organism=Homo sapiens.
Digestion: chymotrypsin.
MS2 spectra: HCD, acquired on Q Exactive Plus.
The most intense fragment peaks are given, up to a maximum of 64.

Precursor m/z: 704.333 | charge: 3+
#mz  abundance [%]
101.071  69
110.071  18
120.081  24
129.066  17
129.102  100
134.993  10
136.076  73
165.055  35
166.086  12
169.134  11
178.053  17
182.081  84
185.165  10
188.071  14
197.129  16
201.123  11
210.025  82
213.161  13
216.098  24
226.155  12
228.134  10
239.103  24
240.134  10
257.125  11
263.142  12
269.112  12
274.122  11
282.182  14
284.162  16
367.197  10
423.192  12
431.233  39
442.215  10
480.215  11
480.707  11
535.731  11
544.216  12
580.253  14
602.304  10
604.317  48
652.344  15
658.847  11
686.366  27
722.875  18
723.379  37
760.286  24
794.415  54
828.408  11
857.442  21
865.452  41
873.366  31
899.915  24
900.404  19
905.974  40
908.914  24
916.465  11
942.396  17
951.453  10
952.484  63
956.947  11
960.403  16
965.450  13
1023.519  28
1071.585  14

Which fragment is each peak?
immonium Q 101.071, immonium H 110.071, immonium Y 136.076, y1 182.081, LS internal 201.123, SQ internal 216.098, b9++ 480.707, b10-H2O++ 535.731, b5 544.216, b11++ 580.253, y5 652.344, y6 723.379, b7 760.286, y7 794.415, y8 865.452, b8 873.366, b18-H2O++ 899.915, b18-NH3++ 900.404, b18++ 908.914, b9-H2O 942.396, y9 952.484, b19-NH3++ 956.947, b9 960.403, b19++ 965.450, y10 1023.519

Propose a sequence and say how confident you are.
1. GYGHESELSQASAAARNSLY (confidence 99%)

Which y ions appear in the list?
y1, y5, y6, y7, y8, y9 and y10.